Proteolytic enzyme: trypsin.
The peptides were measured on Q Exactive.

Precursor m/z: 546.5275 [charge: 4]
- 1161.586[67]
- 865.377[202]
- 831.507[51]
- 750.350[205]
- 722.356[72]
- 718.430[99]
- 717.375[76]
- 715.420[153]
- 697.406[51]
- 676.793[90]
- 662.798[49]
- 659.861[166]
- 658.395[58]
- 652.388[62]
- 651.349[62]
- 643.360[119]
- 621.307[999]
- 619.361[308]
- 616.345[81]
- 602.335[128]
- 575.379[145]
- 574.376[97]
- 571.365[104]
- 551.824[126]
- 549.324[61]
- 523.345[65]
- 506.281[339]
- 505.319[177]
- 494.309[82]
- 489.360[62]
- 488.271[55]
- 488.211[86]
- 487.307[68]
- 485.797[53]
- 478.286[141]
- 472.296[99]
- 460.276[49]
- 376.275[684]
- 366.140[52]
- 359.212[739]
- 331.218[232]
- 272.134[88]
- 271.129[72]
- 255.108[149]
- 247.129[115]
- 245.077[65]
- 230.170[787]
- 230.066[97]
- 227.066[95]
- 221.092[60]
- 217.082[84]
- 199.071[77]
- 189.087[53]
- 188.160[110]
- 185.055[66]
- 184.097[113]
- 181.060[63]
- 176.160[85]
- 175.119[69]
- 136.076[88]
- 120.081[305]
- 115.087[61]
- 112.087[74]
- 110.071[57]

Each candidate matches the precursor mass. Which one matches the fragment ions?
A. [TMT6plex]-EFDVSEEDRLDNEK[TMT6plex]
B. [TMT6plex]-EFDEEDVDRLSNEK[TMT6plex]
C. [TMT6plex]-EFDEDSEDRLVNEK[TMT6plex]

Which one? C, [TMT6plex]-EFDEDSEDRLVNEK[TMT6plex]. The matched b and y ions number 6 for A, 8 for B and 16 for C.

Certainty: confident, 99%
Matched peaks:
112.087: immonium R-NH3
120.081: immonium F
189.087: int(SE-CO)
199.071: int(SE-H2O)
217.082: int(SE)
227.066: int(DE-H2O)
230.170: cleaved tag
245.077: int(DE)
272.134: int(DR)
331.218: a1
359.212: b1
376.275: y1
478.286: a2
485.797: y6-NH3 2+
487.307: y2-H2O
488.211: int(SEDR)
488.271: b2-H2O
494.309: y6 2+
505.319: y2
506.281: b2
551.824: y7 2+
602.335: y3-NH3
616.345: y8 2+
619.361: y3
621.307: b3
651.349: y9-NH3 2+
659.861: y9 2+
676.793: b9 2+
717.375: y10 2+
718.430: y4
722.356: a4
750.350: b4
831.507: y5
865.377: b5